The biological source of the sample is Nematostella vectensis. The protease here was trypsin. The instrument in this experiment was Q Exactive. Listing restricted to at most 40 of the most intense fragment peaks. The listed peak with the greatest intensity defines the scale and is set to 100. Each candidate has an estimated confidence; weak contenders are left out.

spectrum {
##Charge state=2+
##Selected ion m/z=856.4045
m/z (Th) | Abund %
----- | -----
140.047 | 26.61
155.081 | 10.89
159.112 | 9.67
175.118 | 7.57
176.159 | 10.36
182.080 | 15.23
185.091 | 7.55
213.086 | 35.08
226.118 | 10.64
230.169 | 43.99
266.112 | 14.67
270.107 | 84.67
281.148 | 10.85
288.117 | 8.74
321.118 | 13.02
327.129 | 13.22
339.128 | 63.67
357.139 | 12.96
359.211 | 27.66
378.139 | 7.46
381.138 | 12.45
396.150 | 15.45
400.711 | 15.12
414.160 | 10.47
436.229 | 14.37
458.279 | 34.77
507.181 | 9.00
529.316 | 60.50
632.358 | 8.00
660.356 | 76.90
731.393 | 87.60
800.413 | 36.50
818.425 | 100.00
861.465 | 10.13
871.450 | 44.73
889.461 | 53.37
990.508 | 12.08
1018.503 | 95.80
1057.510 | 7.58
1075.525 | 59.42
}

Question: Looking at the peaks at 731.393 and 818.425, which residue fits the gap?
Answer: It works out to 87.032, which fits serine (S) (residue mass 87.032).

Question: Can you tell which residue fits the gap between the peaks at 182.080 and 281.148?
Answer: The residue mass of valine (V) is 99.068, which matches the gap of 99.068.

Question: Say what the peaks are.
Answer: 182.080 = y1 | 281.148 = y2 | 359.211 = b1 | 458.279 = b2 | 529.316 = b3 | 660.356 = b4 | 731.393 = b5 | 818.425 = b6 | 889.461 = b7 | 1018.503 = b8 | 1075.525 = b9 | 800.413 = b6-H2O | 871.450 = b7-H2O | 1057.510 = b9-H2O | 632.358 = a4 | 861.465 = a7 | 990.508 = a8 | 155.081 = internal GP | 185.091 = internal PD-CO | 213.086 = internal PD | 270.107 = internal GPD | 288.117 = internal SAE | 327.129 = internal GPDG | 357.139 = internal PDGS | 230.169 = cleaved tag

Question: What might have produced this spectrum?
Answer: [+229.1629]-EVAMASAEGPDGSVY
Probability: 99%

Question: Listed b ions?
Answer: b1, b2, b3, b4, b5, b6, b7, b8 and b9.

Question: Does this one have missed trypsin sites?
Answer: None.

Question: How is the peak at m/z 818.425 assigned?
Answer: The annotation at m/z 818.425 is b6, which stands for the first 6 residues (EVAMAS), charge 1+.